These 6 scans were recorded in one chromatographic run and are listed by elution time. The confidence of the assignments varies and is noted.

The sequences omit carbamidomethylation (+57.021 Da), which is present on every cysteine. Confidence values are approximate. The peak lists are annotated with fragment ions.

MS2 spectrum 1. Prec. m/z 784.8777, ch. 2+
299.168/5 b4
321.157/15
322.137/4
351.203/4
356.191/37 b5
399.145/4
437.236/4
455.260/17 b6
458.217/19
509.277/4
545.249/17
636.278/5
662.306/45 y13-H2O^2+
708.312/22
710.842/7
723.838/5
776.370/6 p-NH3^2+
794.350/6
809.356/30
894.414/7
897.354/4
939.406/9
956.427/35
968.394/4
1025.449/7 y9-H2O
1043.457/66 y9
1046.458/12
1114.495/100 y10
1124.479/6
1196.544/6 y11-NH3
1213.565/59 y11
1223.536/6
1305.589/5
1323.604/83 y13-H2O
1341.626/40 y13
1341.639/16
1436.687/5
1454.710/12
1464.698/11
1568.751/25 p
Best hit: AGVAGVAPGM[+15.9949]AHTEER (0.90)
Molecular formula: C64H105N21O23S
Precursor neutral mass: 1567.741 Da

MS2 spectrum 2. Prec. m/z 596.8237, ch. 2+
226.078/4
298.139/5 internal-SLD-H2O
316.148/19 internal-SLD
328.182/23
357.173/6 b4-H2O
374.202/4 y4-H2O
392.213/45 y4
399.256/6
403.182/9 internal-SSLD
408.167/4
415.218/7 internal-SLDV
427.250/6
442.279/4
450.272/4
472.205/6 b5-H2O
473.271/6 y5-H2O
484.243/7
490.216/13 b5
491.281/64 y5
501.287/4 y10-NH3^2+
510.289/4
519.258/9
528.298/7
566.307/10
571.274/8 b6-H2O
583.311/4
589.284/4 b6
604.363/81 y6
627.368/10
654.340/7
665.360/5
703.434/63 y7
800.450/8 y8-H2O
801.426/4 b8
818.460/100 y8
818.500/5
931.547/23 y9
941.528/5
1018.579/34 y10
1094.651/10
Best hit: SSSLDVLVSSAK (0.99)
Molecular formula: C50H89N13O20
Precursor neutral mass: 1191.633 Da

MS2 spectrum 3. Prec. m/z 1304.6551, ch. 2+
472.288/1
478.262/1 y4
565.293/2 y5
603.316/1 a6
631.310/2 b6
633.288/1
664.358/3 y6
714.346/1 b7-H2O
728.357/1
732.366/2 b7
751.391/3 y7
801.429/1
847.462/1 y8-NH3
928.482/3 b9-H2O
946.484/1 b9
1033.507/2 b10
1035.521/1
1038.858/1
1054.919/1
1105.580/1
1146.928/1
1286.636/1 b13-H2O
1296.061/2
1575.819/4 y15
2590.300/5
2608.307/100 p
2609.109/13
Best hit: VEATVMTLTSPSSQNPTLSVSTTTR (0.90)
Molecular formula: C108H186N30O42S
Precursor neutral mass: 2607.296 Da

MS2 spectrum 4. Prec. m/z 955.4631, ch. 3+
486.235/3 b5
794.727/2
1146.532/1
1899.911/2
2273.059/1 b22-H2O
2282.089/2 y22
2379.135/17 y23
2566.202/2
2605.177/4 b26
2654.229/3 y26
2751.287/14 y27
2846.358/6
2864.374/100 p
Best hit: LPSGMPSSLETFYGDHNGISSIAAGDLK (0.60) / another sequence or form (0.40)
Precursor neutral mass: 2863.367 Da

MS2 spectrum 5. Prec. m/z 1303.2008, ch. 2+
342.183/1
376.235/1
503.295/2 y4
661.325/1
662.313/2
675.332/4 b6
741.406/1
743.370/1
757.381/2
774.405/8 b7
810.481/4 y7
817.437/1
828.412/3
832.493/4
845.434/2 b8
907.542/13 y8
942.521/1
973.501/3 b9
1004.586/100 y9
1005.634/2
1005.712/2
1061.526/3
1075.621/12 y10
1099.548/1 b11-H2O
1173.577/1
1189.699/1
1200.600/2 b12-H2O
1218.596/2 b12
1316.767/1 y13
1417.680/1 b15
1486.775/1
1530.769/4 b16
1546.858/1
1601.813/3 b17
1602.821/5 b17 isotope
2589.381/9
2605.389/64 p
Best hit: TMDTLLVAQSGTAGALAPPPPIQTVR (0.90)
Molecular formula: C114H193N31O36S
Precursor neutral mass: 2604.387 Da

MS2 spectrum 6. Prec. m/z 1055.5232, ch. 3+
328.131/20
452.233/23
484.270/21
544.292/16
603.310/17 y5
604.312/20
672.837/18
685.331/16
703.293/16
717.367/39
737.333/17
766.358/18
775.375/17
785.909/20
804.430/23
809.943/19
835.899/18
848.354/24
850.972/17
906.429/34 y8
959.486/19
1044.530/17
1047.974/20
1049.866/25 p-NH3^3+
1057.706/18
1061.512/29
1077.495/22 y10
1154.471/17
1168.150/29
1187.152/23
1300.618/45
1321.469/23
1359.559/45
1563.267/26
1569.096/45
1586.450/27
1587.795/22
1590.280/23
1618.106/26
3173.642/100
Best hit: GGVGDQVSLTAYITAALLELDGNTSDPMVEK (0.60) / another sequence or form (0.40)
Precursor neutral mass: 3163.548 Da

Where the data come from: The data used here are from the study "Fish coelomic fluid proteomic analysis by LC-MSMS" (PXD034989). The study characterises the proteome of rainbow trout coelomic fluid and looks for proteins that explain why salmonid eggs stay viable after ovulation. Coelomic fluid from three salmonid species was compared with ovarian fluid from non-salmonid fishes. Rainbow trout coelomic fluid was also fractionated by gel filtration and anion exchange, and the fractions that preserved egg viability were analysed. The proteins were cleaved with trypsin. Mass spectrometer used: timsTOF Pro.